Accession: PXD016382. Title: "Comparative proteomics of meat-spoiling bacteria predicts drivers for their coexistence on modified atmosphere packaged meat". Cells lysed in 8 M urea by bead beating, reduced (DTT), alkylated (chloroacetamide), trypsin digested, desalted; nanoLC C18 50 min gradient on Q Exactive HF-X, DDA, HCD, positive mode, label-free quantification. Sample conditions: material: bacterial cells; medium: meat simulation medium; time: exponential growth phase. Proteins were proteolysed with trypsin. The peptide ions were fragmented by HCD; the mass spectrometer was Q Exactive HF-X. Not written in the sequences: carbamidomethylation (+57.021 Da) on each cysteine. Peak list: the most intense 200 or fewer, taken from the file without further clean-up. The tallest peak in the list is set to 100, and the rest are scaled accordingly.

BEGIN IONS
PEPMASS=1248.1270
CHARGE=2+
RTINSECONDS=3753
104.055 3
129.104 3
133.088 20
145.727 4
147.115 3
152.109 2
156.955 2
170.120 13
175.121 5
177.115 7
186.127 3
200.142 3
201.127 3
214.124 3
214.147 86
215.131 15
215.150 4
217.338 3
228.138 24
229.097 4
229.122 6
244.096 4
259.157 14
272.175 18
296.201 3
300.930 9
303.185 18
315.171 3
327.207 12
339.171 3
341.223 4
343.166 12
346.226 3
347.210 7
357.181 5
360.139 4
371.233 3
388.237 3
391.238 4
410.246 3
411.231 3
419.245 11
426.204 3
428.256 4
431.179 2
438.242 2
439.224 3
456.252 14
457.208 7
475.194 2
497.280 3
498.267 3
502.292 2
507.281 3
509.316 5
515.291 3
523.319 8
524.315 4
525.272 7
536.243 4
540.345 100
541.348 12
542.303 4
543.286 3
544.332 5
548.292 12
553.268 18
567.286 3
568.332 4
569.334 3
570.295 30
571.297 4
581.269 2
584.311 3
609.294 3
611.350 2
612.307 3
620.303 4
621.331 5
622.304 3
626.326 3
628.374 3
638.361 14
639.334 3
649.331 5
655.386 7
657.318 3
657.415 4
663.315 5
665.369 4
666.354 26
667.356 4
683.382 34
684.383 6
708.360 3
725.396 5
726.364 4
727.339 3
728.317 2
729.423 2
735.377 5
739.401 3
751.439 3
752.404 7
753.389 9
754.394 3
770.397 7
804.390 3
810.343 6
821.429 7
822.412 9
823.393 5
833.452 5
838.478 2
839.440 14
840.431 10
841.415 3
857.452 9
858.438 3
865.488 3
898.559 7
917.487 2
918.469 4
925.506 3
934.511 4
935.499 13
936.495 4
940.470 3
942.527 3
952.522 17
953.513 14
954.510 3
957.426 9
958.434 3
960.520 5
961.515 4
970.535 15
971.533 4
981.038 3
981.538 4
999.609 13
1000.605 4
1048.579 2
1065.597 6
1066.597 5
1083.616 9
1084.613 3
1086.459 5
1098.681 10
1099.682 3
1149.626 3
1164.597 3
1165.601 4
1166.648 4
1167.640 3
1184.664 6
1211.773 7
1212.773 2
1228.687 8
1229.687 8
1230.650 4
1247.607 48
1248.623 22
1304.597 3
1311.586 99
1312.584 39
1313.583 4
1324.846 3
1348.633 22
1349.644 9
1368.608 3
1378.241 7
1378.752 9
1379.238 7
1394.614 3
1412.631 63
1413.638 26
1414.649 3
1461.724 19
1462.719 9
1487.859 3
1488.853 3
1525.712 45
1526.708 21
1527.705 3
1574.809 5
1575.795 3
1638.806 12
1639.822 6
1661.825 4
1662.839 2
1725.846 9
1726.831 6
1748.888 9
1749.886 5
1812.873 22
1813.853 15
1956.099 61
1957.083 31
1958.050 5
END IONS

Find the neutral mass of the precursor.
2494.239 Da, found by subtracting 1.00728 from the m/z and multiplying the difference by 2.

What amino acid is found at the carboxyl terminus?
R (arginine).

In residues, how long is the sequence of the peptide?
21 amino acid residues.

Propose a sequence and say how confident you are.
* LNVENISSIITPQEFM[Oxidation]DEFPR 0.99

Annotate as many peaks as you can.
* 175.121 = y1
* 272.175 = y2
* 419.245 = y3
* 548.292 = y4
* 663.315 = y5
* 957.426 = y7
* 1086.459 = y8
* 1311.586 = y10
* 1412.631 = y11
* 1525.712 = y12
* 1638.806 = y13
* 1725.846 = y14
* 1812.873 = y15
* 228.138 = b2
* 327.207 = b3
* 456.252 = b4
* 570.295 = b5
* 683.382 = b6
* 857.452 = b8
* 970.535 = b9
* 1083.616 = b10
* 1184.664 = b11
* 1348.633 = y11-CH4SO
* 1394.614 = y11-H2O
* 1461.724 = y12-CH4SO
* 1574.809 = y13-CH4SO
* 438.242 = b4-H2O
* 439.224 = b4-NH3
* 553.268 = b5-NH3
* 665.369 = b6-H2O
* 666.354 = b6-NH3
* 752.404 = b7-H2O
* 753.389 = b7-NH3
* 839.440 = b8-H2O
* 840.431 = b8-NH3
* 952.522 = b9-H2O
* 953.513 = b9-NH3
* 1065.597 = b10-H2O
* 1166.648 = b11-H2O
* 200.142 = a2
* 428.256 = a4
* 542.303 = a5
* 655.386 = a6
* 186.127 = internal-NV-CO
* 201.127 = internal-IS
* 214.124 = internal-NV
* 229.122 = internal-VE
* 244.096 = internal-EN
* 315.171 = internal-NIS
* 339.171 = internal-ENI-H2O
* 343.166 = internal-NVE
* 357.181 = internal-ENI
* 457.208 = internal-NVEN
* 104.055 = imm M
* 571.297 = b5 13C
* 667.356 = b6-NH3 13C
* 684.383 = b6 13C
* 754.394 = b7-NH3 13C
* 954.510 = b9-NH3 13C
* 958.434 = y7 13C
* 971.533 = b9 13C
* 1066.597 = b10-H2O 13C
* 1084.613 = b10 13C
* 1312.584 = y10 13C
* 1313.583 = y10 13C2
* 1349.644 = y11-CH4SO 13C
* 1413.638 = y11 13C
* 1414.649 = y11 13C2
* 1462.719 = y12-CH4SO 13C
* 1526.708 = y12 13C
* 1527.705 = y12 13C2
* 1639.822 = y13 13C

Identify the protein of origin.
asparagine synthase (glutamine-hydrolyzing) (asnB, A0AAW8RFJ6, Carnobacterium divergens), residues 309 to 329.